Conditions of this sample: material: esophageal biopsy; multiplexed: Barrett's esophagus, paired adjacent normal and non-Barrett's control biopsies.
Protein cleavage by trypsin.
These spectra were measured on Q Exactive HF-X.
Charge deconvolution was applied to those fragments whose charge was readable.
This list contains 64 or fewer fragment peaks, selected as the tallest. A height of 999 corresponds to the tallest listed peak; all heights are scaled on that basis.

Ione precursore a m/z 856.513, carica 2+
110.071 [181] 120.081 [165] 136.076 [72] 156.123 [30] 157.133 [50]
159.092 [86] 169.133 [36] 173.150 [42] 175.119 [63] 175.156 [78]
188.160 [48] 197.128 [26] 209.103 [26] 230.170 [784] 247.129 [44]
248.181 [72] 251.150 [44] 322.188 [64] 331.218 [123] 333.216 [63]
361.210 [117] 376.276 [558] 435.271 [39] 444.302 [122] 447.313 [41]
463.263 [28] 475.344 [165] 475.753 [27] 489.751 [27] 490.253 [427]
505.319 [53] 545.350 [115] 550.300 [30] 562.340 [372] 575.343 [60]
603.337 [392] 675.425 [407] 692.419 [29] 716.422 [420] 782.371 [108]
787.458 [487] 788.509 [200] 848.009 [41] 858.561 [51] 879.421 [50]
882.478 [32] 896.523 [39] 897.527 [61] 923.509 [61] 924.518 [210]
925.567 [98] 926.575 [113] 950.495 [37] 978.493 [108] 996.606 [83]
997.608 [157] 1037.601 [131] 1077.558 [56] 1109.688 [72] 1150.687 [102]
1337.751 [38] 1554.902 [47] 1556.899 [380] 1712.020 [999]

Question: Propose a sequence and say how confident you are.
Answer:
- (tmt)-MELLAHLLGEK(tmt) - high

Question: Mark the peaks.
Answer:
376.276,y1
505.319,y2
562.340,y3
675.425,y4
788.509,y5
925.567,y6
996.606,y7
1109.688,y8
361.210,b1
490.253,b2
603.337,b3
716.422,b4
787.458,b5
924.518,b6
1037.601,b7
1150.687,b8
333.216,a1
575.343,a3
896.523,a6
1712.020,p
209.103,internal AH
251.150,internal HL
322.188,internal LAH
435.271,internal LLAH
110.071,H immonium
230.170,tag ion
926.575,y6 isotope

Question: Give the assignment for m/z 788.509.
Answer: m/z 788.509 = y5; the last 5 residues (LLGEK), charge 1+.

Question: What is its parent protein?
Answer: Glutathione S-transferase kappa 1 (GSTK1, Q9Y2Q3), residues 203 to 213.